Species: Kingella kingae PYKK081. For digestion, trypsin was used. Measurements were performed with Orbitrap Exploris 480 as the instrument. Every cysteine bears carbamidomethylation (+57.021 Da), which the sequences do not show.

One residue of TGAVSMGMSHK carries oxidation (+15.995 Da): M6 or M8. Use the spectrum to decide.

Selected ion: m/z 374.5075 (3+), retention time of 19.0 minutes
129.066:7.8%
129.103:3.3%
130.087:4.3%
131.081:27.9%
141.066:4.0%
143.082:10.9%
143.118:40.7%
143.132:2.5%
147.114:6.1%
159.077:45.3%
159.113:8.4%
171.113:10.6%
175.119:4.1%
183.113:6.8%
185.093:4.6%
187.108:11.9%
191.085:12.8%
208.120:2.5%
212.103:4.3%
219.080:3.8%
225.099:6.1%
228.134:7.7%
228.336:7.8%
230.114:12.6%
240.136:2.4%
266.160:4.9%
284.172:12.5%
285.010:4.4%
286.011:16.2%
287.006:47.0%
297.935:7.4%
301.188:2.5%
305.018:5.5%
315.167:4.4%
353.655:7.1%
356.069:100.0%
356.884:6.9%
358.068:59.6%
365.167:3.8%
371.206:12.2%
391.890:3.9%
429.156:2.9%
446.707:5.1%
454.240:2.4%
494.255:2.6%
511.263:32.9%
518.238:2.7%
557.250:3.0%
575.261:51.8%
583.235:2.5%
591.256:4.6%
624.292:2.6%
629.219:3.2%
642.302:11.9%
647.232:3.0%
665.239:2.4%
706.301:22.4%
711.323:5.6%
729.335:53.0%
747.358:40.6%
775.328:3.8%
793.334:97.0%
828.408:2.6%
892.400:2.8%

Site: M8. Peptide: TGAVSMGM[+15.9949]SHK. Checked against y_4 at 518.238 and y_5 at 575.261: M8 fits, no fit for M6.

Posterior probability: 99%
Fragment matches:
129.103	y_1-H2O
130.087	y_1-NH3
131.081	a_2
141.066	b_2-H2O
147.114	y_1
159.077	b_2
212.103	b_3-H2O
228.134	internal GAV
230.114	b_3
266.160	y_2-H2O
284.172	y_2
315.167	internal GAVS
353.655	y_6++
371.206	y_3
429.156	internal GM[+15.9949]SH
446.707	y_8++
454.240	y_4-CH4SO
511.263	y_5-CH4SO
518.238	y_4
557.250	y_5-H2O
575.261	y_5
642.302	y_6-CH4SO
706.301	y_6
729.335	y_7-CH4SO
775.328	y_7-H2O
793.334	y_7
828.408	y_8-CH4SO
892.400	y_8